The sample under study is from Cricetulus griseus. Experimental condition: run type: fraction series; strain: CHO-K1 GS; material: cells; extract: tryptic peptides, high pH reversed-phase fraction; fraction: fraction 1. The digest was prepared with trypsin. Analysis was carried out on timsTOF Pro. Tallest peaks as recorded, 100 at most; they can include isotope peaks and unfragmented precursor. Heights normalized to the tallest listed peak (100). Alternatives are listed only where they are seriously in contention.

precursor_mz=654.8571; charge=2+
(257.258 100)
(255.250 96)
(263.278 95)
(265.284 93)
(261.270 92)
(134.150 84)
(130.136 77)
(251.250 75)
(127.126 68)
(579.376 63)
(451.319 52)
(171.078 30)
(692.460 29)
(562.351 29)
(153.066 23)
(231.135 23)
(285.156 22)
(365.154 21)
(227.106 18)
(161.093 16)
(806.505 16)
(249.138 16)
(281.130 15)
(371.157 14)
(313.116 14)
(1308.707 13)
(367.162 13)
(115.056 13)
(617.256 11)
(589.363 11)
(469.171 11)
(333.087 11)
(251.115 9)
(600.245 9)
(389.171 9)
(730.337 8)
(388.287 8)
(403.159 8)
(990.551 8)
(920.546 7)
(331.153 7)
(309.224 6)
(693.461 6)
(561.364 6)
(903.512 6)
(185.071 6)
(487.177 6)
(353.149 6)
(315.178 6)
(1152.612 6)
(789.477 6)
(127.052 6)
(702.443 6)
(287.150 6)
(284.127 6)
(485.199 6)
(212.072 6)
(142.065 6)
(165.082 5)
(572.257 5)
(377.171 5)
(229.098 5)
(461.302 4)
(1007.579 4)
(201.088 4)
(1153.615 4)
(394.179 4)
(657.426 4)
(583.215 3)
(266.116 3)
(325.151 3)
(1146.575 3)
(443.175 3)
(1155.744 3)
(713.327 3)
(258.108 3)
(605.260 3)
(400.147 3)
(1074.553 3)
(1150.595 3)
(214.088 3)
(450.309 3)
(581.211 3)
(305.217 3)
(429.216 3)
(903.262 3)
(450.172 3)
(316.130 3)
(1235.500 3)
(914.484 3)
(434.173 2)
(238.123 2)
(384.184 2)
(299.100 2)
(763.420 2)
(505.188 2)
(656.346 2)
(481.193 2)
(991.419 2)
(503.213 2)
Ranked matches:
1. (+42.01)-ASTSNNLQK(+304.21)	confident
Formula: C48[13C]7H94N14[15N]2O20
Precursor mass error: -0.7 ppm
Share of listed intensity explained: 34%
Cleavages seen: 7 of 8
Order not fixed by the main ion series: A1-S2
Peaks accounted for:
reporter 127.126
reporter 130.136
reporter 134.150
b2 201.088
b3-H2O 284.127
intact tag 305.217
b4-H2O 371.157
b4 389.171
y1 451.319
b5-H2O 485.199
b5 503.213
y2-H2O 561.364
y2-NH3 562.351
y2 579.376
b6 617.256
y3 692.460
y3 iso1 693.461
b7 730.337
y4-NH3 789.477
y4 806.505
y5-NH3 903.512
y5 920.546
y6-NH3 990.551
y6 1007.579
prec 1308.707